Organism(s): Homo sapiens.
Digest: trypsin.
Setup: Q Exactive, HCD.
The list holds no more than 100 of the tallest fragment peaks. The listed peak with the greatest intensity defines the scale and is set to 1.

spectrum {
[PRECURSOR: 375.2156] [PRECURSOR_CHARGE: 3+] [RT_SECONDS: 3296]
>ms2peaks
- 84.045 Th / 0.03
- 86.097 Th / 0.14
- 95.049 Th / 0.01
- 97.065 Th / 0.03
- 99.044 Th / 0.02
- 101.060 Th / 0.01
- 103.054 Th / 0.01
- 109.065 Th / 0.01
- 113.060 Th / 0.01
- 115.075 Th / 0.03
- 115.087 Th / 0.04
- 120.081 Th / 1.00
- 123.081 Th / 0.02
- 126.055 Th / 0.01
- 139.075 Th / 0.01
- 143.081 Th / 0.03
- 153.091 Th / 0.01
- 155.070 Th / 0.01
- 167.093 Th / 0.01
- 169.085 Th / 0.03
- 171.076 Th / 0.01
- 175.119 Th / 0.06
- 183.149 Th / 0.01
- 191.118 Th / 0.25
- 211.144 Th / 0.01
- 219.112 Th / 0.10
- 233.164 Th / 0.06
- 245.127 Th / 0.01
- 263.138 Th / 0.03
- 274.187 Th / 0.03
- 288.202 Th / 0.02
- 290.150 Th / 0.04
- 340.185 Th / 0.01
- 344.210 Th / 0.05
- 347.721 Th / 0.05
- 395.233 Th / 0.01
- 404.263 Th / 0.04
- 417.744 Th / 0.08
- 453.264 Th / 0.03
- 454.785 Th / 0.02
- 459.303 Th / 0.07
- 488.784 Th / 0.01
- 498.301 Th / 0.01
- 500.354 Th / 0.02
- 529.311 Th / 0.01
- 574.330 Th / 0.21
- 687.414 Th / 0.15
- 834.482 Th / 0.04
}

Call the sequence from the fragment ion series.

With a charge of 3+, the precursor at m/z 375.2156 amounts to 1122.625 Da as a neutral molecule.

From a start of water plus a proton (19.018), the y ions read from the C-terminal end:
y1 175.119: +156.101 = R
y2 274.187: +99.068 = V
y3 459.303: +185.116 = K(+57.02)
y4 574.330: +115.027 = D
y5 687.414: +113.084 = L/I
y6 834.482: +147.068 = F
Delta (MH+ - last y): 289.15 = residues not identified by this step

From the N-terminus, the b series, with one proton (1.007) as its origin:
b2 219.112: +218.105 = tentatively A + F, order unknown
b3 290.150: +71.038 = A

The steps fix {218.105}AFLDK[+57.0215]VR, where a mass stands for residues that they leave open. Any L could be I.

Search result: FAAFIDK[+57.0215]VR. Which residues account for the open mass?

FA weighs 218.106, for the gap of 218.105.
Its calculated mass is 1122.619 Da, and the precursor gives 1122.625.

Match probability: 0.90
Fragment annotation: 86.097 imm. L/I, 115.087 internal AA-CO, 120.081 imm. F, 143.081 internal AA, 175.119 y1, 191.118 a2, 219.112 b2, 274.187 y2, 290.150 b3, 344.210 y5++, 417.744 y6++, 453.264 y7++, 459.303 y3, 488.784 y8++, 574.330 y4, 687.414 y5, 834.482 y6